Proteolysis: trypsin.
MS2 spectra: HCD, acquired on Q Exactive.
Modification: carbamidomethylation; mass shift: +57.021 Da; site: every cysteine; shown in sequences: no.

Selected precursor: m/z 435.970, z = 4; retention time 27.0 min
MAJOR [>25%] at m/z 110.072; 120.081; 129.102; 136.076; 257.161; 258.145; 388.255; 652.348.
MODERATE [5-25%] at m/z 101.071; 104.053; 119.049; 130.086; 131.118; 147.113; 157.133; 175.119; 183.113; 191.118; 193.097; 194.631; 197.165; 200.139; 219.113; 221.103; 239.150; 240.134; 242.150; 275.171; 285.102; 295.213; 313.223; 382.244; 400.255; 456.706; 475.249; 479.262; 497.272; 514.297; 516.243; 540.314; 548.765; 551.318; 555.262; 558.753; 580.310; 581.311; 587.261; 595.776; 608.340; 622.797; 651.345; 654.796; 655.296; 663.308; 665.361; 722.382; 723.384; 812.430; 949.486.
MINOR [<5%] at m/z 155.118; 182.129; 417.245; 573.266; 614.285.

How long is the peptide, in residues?
15 residues in total.

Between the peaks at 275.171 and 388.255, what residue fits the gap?
Spacing 113.084 -> leucine or isoleucine (L/I), residue mass 113.084.

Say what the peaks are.
147.113: y1+ +K; 275.171: y2+ +Q; 388.255: y3+ +I; 194.631: y3++; 551.318: y4+ +Y; 608.340: y5+ +G; 665.361: y6+ +G; 812.430: y7+ +F; 949.486: y8+ +H; 475.249: y8++; 548.765: y9++ +M[Oxidation]; 614.285: y10++ +M; 200.139: b2+ +KA; 313.223: b3+ +L; 400.255: b4+ +S; 514.297: b5+ +N; 595.776: b11++; 129.102: y1-H2O+; 130.086: y1-NH3+; 257.161: y2-H2O+; 258.145: y2-NH3+; 182.129: b2-H2O+; 183.113: b2-NH3+; 295.213: b3-H2O+; 382.244: b4-H2O+; 497.272: b5-NH3+; 456.706: b8-NH3++; 558.753: b10-NH3++; 587.261: b11-NH3++; 242.150: int IQ; 285.102: int M[Oxidation]H; 101.071: imm(Q); 104.053: imm(M); 110.072: imm(H); 120.081: imm(F); 136.076: imm(Y)

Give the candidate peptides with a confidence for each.
1. KALSNMM[Oxidation]HFGGYIQK	95%
2. KALSNM[Oxidation]MHFGGYIQK	5%

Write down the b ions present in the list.
b2, b3, b4, b5 and b11.

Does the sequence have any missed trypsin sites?
Uncut after K1; total 1.

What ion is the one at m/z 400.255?
Identity of m/z 400.255: b4+ - the first 4 residues (KALS), charge 1+.